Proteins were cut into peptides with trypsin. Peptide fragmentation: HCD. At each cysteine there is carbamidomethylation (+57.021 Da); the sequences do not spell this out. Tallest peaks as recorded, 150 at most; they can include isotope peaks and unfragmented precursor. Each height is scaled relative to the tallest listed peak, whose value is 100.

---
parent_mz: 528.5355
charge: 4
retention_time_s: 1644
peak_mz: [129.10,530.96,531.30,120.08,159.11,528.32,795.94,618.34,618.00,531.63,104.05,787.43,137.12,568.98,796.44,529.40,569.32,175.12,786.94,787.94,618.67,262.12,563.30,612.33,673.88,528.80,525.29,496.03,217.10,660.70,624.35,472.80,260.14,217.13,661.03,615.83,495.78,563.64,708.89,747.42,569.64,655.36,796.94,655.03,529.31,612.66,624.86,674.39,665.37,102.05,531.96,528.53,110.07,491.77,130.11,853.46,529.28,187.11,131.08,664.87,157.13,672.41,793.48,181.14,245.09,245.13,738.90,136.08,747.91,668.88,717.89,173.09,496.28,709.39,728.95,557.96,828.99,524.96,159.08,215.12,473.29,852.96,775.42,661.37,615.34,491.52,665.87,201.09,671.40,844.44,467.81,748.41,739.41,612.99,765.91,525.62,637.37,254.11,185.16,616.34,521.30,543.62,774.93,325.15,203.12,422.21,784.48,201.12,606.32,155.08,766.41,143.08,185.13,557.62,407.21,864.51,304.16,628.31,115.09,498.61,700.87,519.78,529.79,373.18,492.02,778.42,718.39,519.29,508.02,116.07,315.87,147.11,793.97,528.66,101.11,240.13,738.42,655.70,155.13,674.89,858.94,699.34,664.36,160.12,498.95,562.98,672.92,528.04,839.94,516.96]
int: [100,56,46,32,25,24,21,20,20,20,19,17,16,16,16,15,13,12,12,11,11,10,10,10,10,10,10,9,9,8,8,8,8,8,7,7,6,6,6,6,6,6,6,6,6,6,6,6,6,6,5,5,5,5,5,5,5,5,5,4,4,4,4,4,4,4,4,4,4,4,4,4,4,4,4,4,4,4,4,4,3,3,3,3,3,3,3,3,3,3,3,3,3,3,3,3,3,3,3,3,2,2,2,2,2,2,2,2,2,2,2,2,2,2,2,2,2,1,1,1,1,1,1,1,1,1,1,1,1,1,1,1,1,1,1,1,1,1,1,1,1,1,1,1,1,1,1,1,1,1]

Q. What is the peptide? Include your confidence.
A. MKFNPFVTSDRSKNRKR
Match probability: 99%

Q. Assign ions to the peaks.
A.
101.11  immonium K
104.05  immonium M
120.08  immonium F
175.12  y1
201.12  int(VT)
217.13  int(PF-CO)
245.13  int(PF)
260.14  b2
262.12  int(FN)
407.21  b3
472.80  y7 2+
473.29  y7 2+ isotope
495.78  y16 4+
496.03  y16 4+ isotope
496.28  y16 4+ 2nd isotope
498.61  y12 3+
498.95  y12 3+ isotope
521.30  y8-H2O 2+
528.53  precursor 4+
530.96  y13 3+
531.30  y13 3+ isotope
531.63  y13 3+ 2nd isotope
531.96  y13 3+ 3rd isotope
568.98  y14 3+
569.32  y14 3+ isotope
615.34  y10-H2O 2+
615.83  y10-NH3 2+
618.00  y15 3+
618.34  y15 3+ isotope
618.67  y15 3+ 2nd isotope
624.35  y10 2+
660.70  y16 3+
661.03  y16 3+ isotope
661.37  y16 3+ 2nd isotope
664.87  y11-H2O 2+
665.37  y11-NH3 2+
665.87  y11-NH3 2+ isotope
673.88  y11 2+
674.39  y11 2+ isotope
674.89  y11 2+ 2nd isotope
738.90  y12-NH3 2+
739.41  y12-NH3 2+ isotope
747.42  y12 2+
747.91  y12 2+ isotope
748.41  y12 2+ 2nd isotope
786.94  y13-H2O 2+
787.43  y13-NH3 2+
787.94  y13-NH3 2+ isotope
795.94  y13 2+
796.44  y13 2+ isotope
796.94  y13 2+ 2nd isotope
844.44  y14-NH3 2+
852.96  y14 2+
853.46  y14 2+ isotope